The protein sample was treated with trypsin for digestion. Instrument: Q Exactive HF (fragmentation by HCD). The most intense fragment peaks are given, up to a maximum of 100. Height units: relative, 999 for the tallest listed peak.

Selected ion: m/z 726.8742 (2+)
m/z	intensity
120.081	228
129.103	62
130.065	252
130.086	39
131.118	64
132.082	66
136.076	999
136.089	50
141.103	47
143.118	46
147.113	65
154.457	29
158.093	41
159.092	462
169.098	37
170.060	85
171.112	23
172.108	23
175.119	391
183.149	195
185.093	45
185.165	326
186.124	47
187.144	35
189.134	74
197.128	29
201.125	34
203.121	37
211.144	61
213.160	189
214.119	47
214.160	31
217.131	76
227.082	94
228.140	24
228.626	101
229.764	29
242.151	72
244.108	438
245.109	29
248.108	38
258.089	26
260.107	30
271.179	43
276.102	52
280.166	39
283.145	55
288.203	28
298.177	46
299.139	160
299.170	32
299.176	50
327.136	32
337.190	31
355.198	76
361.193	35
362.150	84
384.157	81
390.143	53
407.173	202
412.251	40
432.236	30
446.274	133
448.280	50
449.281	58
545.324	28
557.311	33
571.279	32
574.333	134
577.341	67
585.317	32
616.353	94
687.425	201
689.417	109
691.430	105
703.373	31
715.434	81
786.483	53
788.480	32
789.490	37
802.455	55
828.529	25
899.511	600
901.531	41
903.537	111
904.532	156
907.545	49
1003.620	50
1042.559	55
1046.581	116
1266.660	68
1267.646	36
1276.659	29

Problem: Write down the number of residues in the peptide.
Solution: 12 amino acid residues.

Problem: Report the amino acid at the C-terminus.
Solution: That is arginine (R).

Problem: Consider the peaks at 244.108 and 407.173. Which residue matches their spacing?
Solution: The peaks are 163.065 apart, matching tyrosine (Y) with residue mass 163.063.

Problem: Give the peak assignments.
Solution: 120.081 Imm-F | 136.076 Imm-Y | 143.118 internal-VA-CO | 158.093 y1-NH3 | 159.092 Imm-W | 171.112 internal-VA | 175.119 y1 | 185.093 internal-PS | 244.108 b2 | 245.109 b2 iso1 | 355.198 internal-PSVA | 361.193 y2 | 407.173 b3 | 432.236 y3 | 545.324 y4 | 616.353 y5 | 715.434 y6 | 802.455 y7 | 899.511 y8 | 1046.581 y9 | 1266.660 y11

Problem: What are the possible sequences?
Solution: {"WGYFPSVALAWR": 0.99}

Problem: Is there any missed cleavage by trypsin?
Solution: No.

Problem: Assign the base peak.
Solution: m/z 136.076 = Imm-Y; the immonium ion of tyrosine.

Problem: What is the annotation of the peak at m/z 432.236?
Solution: The signal at m/z 432.236 corresponds to y3, namely the last 3 residues (AWR), charge 1+.